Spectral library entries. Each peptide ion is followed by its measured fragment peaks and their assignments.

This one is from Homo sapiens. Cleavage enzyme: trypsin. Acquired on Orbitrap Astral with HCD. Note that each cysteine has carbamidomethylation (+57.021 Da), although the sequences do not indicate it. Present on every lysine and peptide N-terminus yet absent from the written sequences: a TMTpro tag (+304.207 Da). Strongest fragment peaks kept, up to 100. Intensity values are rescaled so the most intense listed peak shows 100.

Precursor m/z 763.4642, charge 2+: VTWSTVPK
110.071 (5); 120.784 (3); 121.109 (3); 137.078 (3);
139.284 (2); 143.054 (3); 179.093 (3); 186.124 (5);
198.087 (4); 204.085 (2); 220.168 (2); 230.170 (8);
233.179 (6); 243.150 (4); 288.139 (3); 299.152 (4);
305.214 (7) [tag ion]; 311.088 (4); 327.131 (4); 333.217 (3);
342.051 (3); 357.159 (4); 369.261 (7); 371.741 (10);
375.169 (4) [int. TWS]; 376.184 (5); 376.290 (26) [a_1]; 382.667 (3);
388.291 (12); 393.256 (2); 397.218 (2); 404.281 (20) [b_1];
418.298 (5); 421.245 (4); 434.274 (2); 452.331 (5);
458.209 (2); 459.164 (3); 468.279 (2); 477.262 (4);
492.259 (4); 505.279 (2); 505.331 (17) [b_2]; 513.265 (6);
521.293 (3); 532.300 (4); 547.280 (3); 547.368 (8);
548.374 (100) [y_2]; 568.318 (3); 585.298 (2); 591.291 (3);
603.389 (4); 605.400 (2); 613.306 (8); 620.392 (3);
645.278 (5); 647.440 (9) [y_3]; 649.346 (5); 661.432 (4);
664.243 (5); 690.402 (4); 719.311 (3); 726.409 (3);
728.460 (3); 732.381 (2); 732.461 (6); 748.496 (6) [y_4];
749.891 (6); 755.386 (4); 758.470 (3); 778.450 (5) [b_4];
799.420 (2); 800.407 (3); 802.414 (2); 833.487 (4);
835.514 (26) [y_5]; 837.424 (2); 861.475 (3) [b_5-18]; 876.487 (6);
879.488 (7) [b_5]; 888.541 (2); 950.571 (4); 960.548 (12) [b_6-18];
970.389 (5); 978.558 (18) [b_6]; 1021.604 (3) [y_6]; 1031.715 (4);
1093.255 (13); 1122.643 (9) [y_7]; 1125.028 (4); 1148.506 (3);
1205.647 (3); 1251.668 (5); 1321.788 (4); 1364.802 (12);
1365.771 (4); 1368.782 (6); 1371.803 (2); 1471.440 (3)
Chance of being right: 99%

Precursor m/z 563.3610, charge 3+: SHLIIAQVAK
110.071 (14) [Imm-H]; 112.086 (3); 120.080 (4); 146.091 (2);
185.127 (7) [int. IA]; 194.649 (3); 199.180 (9) [int. LI-28]; 200.103 (5) [int. AQ];
202.154 (2); 227.175 (7) [int. LI]; 230.169 (5); 233.185 (5);
251.159 (14); 251.553 (3); 265.156 (56) [b_2^2+]; 305.215 (8) [tag ion];
307.701 (11); 321.199 (9); 321.698 (100) [b_3^2+]; 341.174 (2);
364.242 (25); 377.739 (4); 378.238 (21) [b_4^2+]; 392.247 (8) [b_1];
393.243 (3); 402.570 (5); 410.253 (3); 416.773 (4);
434.781 (21) [b_5^2+]; 451.322 (33) [y_1]; 468.264 (3); 470.301 (15) [b_6^2+];
476.820 (4); 478.813 (6); 488.831 (4); 502.277 (3);
511.298 (3) [b_2-18]; 522.356 (35) [y_2]; 525.292 (3); 529.303 (59) [b_2];
534.011 (4); 534.334 (17) [b_7^2+]; 535.242 (3); 535.320 (4);
535.787 (2); 546.978 (6); 547.831 (61); 548.084 (9);
550.781 (5); 552.321 (5); 554.311 (8); 558.352 (5);
558.813 (4); 566.681 (5); 569.863 (4); 570.886 (3);
571.371 (5); 583.863 (3) [b_8^2+]; 589.666 (3); 614.390 (6) [a_3];
621.426 (20) [y_3]; 624.864 (4); 641.335 (3); 642.391 (22) [b_3];
676.065 (7); 676.393 (10); 677.729 (5); 687.690 (6);
698.051 (7); 700.262 (3); 714.354 (3); 724.421 (3);
732.458 (7) [y_4-17]; 732.885 (3); 732.938 (3); 749.484 (7) [y_4];
755.471 (8) [b_4]; 773.052 (4); 791.949 (3); 800.424 (3);
803.497 (3) [y_5-17]; 819.965 (3); 820.520 (6) [y_5]; 868.168 (7);
868.557 (3) [b_5]; 878.509 (6); 920.503 (4); 923.181 (5);
928.046 (3); 930.026 (3); 933.597 (3) [y_6]; 935.477 (4);
936.529 (4); 937.526 (8); 940.045 (4); 946.528 (2);
969.040 (5); 1099.655 (3); 1388.671 (3); 1725.938 (3)
Chance of being right: 99%

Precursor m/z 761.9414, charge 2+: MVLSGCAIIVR
110.071 (30); 120.080 (17); 136.075 (13); 142.098 (9);
175.119 (55) [y_1]; 230.170 (25); 233.179 (9); 257.161 (14) [y_2-17];
274.186 (14) [y_2]; 305.215 (26) [tag ion]; 323.224 (14); 371.187 (8);
376.129 (9) [int. SGCA]; 382.223 (17); 387.729 (11); 388.288 (9);
402.186 (9); 404.714 (8); 431.244 (19); 436.254 (63) [b_1];
444.212 (8); 447.234 (9); 451.325 (9); 471.203 (10);
476.752 (13); 484.813 (10); 492.289 (10); 516.276 (10);
535.325 (35) [b_2]; 568.807 (17); 591.973 (11); 602.296 (20);
605.380 (9); 609.322 (22); 618.329 (11); 620.414 (9) [a_3];
623.886 (8); 636.696 (11); 637.363 (15); 647.904 (9);
648.405 (30) [b_3]; 651.021 (16); 669.042 (11); 681.869 (15);
708.402 (9); 712.387 (12); 735.443 (15) [b_4]; 739.435 (13);
744.431 (9); 747.429 (8); 759.794 (9); 772.388 (16);
773.406 (8); 780.505 (11); 781.019 (11); 782.173 (19);
788.444 (30) [y_7]; 793.345 (8); 825.958 (9); 828.966 (12);
861.487 (10); 867.032 (12); 875.480 (30) [y_8]; 901.194 (16);
904.968 (8); 952.495 (11) [b_6]; 963.210 (8); 984.862 (11);
988.557 (23) [y_9]; 995.539 (10) [a_7]; 1018.592 (8); 1023.525 (35) [b_7];
1029.989 (9); 1031.481 (11); 1044.753 (22); 1061.320 (33);
1085.464 (10); 1087.629 (46) [y_10]; 1094.565 (9); 1096.214 (13);
1104.592 (10); 1111.397 (10); 1136.615 (26) [b_8]; 1205.637 (8);
1249.698 (12) [b_9]; 1290.696 (13); 1293.717 (22); 1326.643 (8);
1334.002 (9); 1344.724 (18); 1348.734 (9); 1350.733 (18);
1360.744 (23); 1361.739 (81); 1362.737 (100); 1364.763 (43);
1365.757 (62); 1366.756 (62); 1367.761 (79); 1368.751 (89)
Chance of being right: 99%

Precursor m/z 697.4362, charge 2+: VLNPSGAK
110.071 (36); 125.115 (7); 139.087 (7); 146.078 (10);
155.093 (9); 163.182 (7); 191.170 (17); 200.104 (13);
219.115 (12); 228.203 (9); 232.176 (23); 233.180 (26);
295.102 (10); 304.257 (9); 305.214 (44) [tag ion]; 323.225 (27);
369.130 (12); 376.288 (38) [a_1]; 383.226 (7); 383.636 (36);
387.165 (18); 389.194 (12); 391.167 (8); 403.295 (16);
404.284 (100) [b_1]; 415.206 (8); 442.274 (11); 449.196 (13);
451.323 (15) [y_1]; 472.867 (7); 484.183 (8); 507.299 (12);
517.365 (41) [b_2]; 522.357 (10) [y_2]; 533.326 (8); 534.317 (20);
534.354 (10); 543.323 (9); 548.371 (7); 573.289 (12);
578.387 (9); 579.381 (9) [y_3]; 587.348 (7); 605.340 (7);
606.338 (13); 612.383 (9); 613.407 (9) [b_3-18]; 619.378 (7);
631.406 (77) [b_3]; 633.427 (96); 646.342 (8); 654.223 (9);
666.412 (10) [y_4]; 667.367 (19); 673.346 (11); 680.428 (11);
687.396 (9); 688.918 (21) [p-17^2+]; 693.434 (45); 712.374 (8);
715.403 (7); 718.383 (10); 762.378 (12); 763.459 (85) [y_5];
768.314 (10); 786.419 (18); 798.469 (8) [b_5-17]; 815.490 (15) [b_5];
815.926 (13); 836.393 (12); 859.493 (18) [y_6-18]; 871.512 (21);
877.507 (33) [y_6]; 891.294 (8); 915.557 (8) [a_7]; 915.650 (11);
942.189 (25); 943.544 (10) [b_7]; 949.437 (9); 991.556 (25);
1000.571 (21); 1007.393 (37); 1038.112 (14); 1059.627 (15);
1097.672 (11); 1104.580 (8); 1140.469 (11); 1162.657 (13);
1163.520 (7); 1166.689 (11); 1196.647 (14); 1215.536 (9);
1220.740 (11); 1221.720 (7); 1235.671 (15); 1236.734 (15);
1238.770 (8); 1239.740 (13); 1265.716 (9); 1662.883 (14)
Chance of being right: 99%

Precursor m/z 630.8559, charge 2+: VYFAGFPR
110.071 (42); 112.086 (9) [Imm-R-17]; 115.086 (6); 120.081 (41) [Imm-F];
136.076 (9) [Imm-Y]; 140.082 (6); 155.162 (7); 156.168 (4);
157.168 (11); 158.092 (8) [y_1-17]; 163.184 (6); 175.121 (12) [y_1];
190.167 (4); 212.139 (7); 229.122 (5); 230.170 (16);
255.145 (57) [y_2-17]; 264.107 (5); 272.171 (18) [y_2]; 276.133 (8) [int. FAG];
279.185 (6); 292.130 (5); 304.228 (8); 305.214 (10) [tag ion];
312.157 (6); 323.228 (6); 325.150 (5); 330.259 (5);
340.710 (5); 363.697 (4); 371.213 (4); 376.286 (20) [a_1];
399.596 (6); 402.215 (6) [y_3-17]; 404.281 (23) [b_1]; 411.201 (5);
412.737 (5); 413.187 (6); 418.295 (5); 419.238 (5) [y_3];
448.287 (5); 451.318 (15); 476.260 (5) [y_4]; 525.282 (4);
530.297 (6); 540.267 (4); 547.296 (9) [y_5]; 549.846 (4);
550.342 (13); 557.294 (4); 558.269 (11); 567.347 (9) [b_2];
571.329 (4); 585.310 (4); 605.360 (6); 609.810 (5);
610.311 (8); 611.354 (13); 613.342 (5); 654.395 (6);
658.293 (5); 661.383 (6); 668.342 (6); 670.388 (4);
682.343 (5); 685.362 (4); 714.409 (11) [b_3]; 733.345 (5);
738.396 (7); 739.409 (4); 766.439 (8); 785.460 (5) [b_4];
787.790 (10); 801.409 (6); 827.709 (9); 828.127 (4);
829.425 (5); 833.425 (8); 835.429 (5); 842.467 (32) [b_5];
846.507 (4); 857.431 (10) [y_7]; 871.807 (7); 913.431 (5);
956.492 (8); 1048.978 (6); 1049.997 (6); 1061.641 (7);
1082.548 (9); 1085.551 (8); 1088.573 (8); 1098.572 (12);
1099.575 (38); 1100.567 (40); 1102.581 (21); 1103.577 (65);
1104.583 (69); 1105.585 (100); 1130.572 (4); 1342.622 (6)
Chance of being right: 99%

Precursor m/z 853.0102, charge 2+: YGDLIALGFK
110.070 (9); 115.087 (7); 120.080 (22) [Imm-F]; 138.195 (8);
173.150 (6); 221.092 (7); 222.158 (7); 230.170 (49);
233.182 (33); 254.673 (7); 274.191 (7); 278.181 (7);
305.214 (42) [tag ion]; 351.199 (7); 388.285 (17); 398.714 (7);
405.312 (6); 424.591 (11); 432.226 (16); 440.298 (16);
441.287 (9); 442.273 (11); 450.316 (8); 451.318 (100) [y_1];
466.195 (7); 468.283 (17) [b_1]; 475.235 (6); 544.251 (14);
549.301 (17); 550.331 (7); 564.278 (8); 598.389 (33) [y_2];
606.845 (6); 610.364 (8) [y_9-18^2+]; 612.380 (13); 618.345 (9);
620.667 (8); 621.334 (6); 624.345 (24); 633.299 (10);
640.324 (57) [b_3]; 647.304 (6); 654.423 (6); 655.408 (97) [y_3];
665.402 (6); 674.845 (8); 683.411 (7); 694.376 (9);
704.375 (8); 709.384 (20); 722.420 (22); 735.364 (7);
753.410 (49) [b_4]; 756.455 (46); 766.444 (8); 768.491 (30) [y_4];
780.925 (7); 790.385 (8); 793.454 (8); 817.484 (13);
820.467 (8); 821.496 (6); 823.995 (10); 825.130 (14);
835.508 (13); 839.453 (14); 839.530 (19) [y_5]; 847.889 (17);
848.655 (11); 859.195 (11); 865.505 (6); 866.497 (55) [b_5];
898.711 (14); 921.305 (30); 924.720 (20); 937.539 (23) [b_6];
938.535 (26) [b_6 M+1]; 963.485 (6); 977.510 (7); 979.008 (9);
992.534 (16); 995.590 (6); 999.373 (6); 1037.112 (10);
1060.584 (23); 1078.555 (8); 1114.916 (14); 1151.134 (8);
1173.648 (12); 1174.100 (10); 1190.107 (10); 1193.599 (14);
1255.623 (6); 1376.427 (11); 1424.760 (17); 1544.914 (9);
1545.135 (6); 1549.917 (10); 1551.926 (8); 1590.915 (6)
Chance of being right: 99%